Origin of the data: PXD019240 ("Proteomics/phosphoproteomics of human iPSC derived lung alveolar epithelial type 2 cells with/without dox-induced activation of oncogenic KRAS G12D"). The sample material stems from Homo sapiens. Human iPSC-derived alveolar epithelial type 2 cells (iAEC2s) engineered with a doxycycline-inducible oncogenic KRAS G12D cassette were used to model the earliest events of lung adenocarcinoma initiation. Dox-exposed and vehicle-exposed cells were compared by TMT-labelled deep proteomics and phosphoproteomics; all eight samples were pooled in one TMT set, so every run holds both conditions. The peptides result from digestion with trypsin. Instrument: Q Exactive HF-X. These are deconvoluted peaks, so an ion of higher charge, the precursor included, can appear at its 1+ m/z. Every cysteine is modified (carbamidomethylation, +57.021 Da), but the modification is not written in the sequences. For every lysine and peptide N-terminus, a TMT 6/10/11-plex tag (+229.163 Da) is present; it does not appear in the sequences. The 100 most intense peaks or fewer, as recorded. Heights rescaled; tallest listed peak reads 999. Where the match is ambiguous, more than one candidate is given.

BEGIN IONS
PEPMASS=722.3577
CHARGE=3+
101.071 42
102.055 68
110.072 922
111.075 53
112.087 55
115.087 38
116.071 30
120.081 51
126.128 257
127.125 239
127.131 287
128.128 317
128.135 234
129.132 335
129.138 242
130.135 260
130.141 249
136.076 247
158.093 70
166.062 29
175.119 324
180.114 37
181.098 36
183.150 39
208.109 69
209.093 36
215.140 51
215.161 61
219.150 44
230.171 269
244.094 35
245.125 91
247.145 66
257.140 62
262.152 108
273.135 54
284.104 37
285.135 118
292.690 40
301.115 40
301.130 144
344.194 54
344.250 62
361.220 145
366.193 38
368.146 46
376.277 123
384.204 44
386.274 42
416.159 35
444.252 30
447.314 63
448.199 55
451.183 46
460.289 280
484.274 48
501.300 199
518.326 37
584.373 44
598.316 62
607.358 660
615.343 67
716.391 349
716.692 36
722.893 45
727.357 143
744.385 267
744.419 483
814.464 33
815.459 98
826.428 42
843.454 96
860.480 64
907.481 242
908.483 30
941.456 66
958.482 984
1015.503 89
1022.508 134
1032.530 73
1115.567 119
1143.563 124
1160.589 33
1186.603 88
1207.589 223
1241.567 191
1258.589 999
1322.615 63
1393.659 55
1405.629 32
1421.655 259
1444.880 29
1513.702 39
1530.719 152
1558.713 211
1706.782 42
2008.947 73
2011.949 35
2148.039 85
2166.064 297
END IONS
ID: RDNEVDGQDYHFVVSR (confidence 0.99)
Formula: C90[13C]4H142N27[15N]O31
Monoisotopic mass: 2164.0500 Da
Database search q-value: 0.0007
Species: Homo sapiens
Precursor neutral mass: 2164.051 Da
Order not shown by the fragments: none
Annotated peaks:
101.071  imm Q
102.055  imm E
110.072  imm H
111.075  imm H isotope
112.087  imm R-NH3
120.081  imm F
126.128  tag reporter
127.125  tag reporter
127.131  tag reporter
128.128  tag reporter
128.135  tag reporter
129.132  tag reporter
129.138  tag reporter
130.135  tag reporter
130.141  tag reporter
136.076  imm Y
158.093  y1-NH3
175.119  y1
219.150  internal FV-CO
230.171  cleaved tag
244.094  internal NE
245.125  y2-NH3
247.145  internal FV
257.140  internal HF-CO
262.152  y2
273.135  internal YH-CO
285.135  internal HF
301.115  internal DGQ
301.130  internal YH
344.194  y3-NH3
361.220  y3
384.204  internal HFV
386.274  b1
416.159  internal DYH
448.199  internal YHF
460.289  y4
484.274  b2-NH3
501.300  b2
598.316  b3-NH3
607.358  y5
615.343  b3
716.391  a4
727.357  b4-NH3
744.385  b4
744.419  y6
815.459  a5
826.428  b5-NH3
843.454  b5
907.481  y7
908.483  y7 isotope
941.456  b6-NH3
958.482  b6
1015.503  b7
1022.508  y8
1115.567  a8
1143.563  b8
1207.589  y10
1241.567  b9-NH3
1258.589  b9
1322.615  y11
1393.659  a10
1421.655  b10
1530.719  a11
1558.713  b11